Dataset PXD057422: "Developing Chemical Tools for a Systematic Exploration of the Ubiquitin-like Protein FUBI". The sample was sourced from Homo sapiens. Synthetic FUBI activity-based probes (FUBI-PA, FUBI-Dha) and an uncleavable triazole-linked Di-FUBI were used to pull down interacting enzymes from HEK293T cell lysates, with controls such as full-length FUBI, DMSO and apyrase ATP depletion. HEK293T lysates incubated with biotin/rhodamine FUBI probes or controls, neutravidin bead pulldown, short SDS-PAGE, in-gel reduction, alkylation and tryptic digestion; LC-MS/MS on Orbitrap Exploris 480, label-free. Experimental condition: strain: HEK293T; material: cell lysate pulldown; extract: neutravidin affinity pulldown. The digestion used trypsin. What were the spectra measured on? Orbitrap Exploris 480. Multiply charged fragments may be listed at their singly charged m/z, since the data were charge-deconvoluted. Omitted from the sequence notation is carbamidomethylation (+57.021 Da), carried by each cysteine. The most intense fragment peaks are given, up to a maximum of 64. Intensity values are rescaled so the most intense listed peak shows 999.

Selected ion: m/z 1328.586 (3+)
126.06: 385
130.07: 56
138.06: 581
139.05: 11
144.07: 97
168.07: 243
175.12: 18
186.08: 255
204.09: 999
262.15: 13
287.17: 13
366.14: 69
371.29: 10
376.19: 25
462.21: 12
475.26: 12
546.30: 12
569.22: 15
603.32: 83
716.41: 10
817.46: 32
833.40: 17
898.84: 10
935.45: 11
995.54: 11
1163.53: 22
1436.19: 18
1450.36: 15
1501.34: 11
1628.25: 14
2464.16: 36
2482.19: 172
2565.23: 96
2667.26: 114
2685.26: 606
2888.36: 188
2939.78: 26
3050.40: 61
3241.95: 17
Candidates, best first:
- CSLTGKWTNDLGSN(+1501.56)MTIGAVNSR (fairly confident)
PTMs: an N-glycan of composition HexNAc5Hex3 on N14
Monoisotopic mass: 3982.7294 Da
Intensity explained: 81%
Cleavages seen: 11 of 22
Source protein: Avidin (AVD, P02701)
Protein's organism: Gallus gallus
Labelled peaks:
126.06: 385 ?
130.07: 56 ?
138.06: 581 oxonium HexNAc fragment
139.05: 11 ?
144.07: 97 oxonium HexNAc fragment
168.07: 243 oxonium HexNAc-2H2O
175.12: 18 y1
186.08: 255 oxonium HexNAc-H2O
204.09: 999 oxonium HexNAc
262.15: 13 y2
287.17: 13 int(TGK)
366.14: 69 oxonium HexHexNAc
371.29: 10 ?
376.19: 25 y3
462.21: 12 b4
475.26: 12 y4
546.30: 12 y5
569.22: 15 ?
603.32: 83 y6
716.41: 10 y7
817.46: 32 y8
833.40: 17 b7
898.84: 10 ?
935.45: 11 ?
995.54: 11 ?
1163.53: 22 b10
1436.19: 18 ?
1450.36: 15 ?
1501.34: 11 ?
1628.25: 14 ?
2464.16: 36 ?
2482.19: 172 Y0
2565.23: 96 ?
2667.26: 114 ?
2685.26: 606 Y1
2888.36: 188 Y2
2939.78: 26 ?
3050.40: 61 Y3
3241.95: 17 ?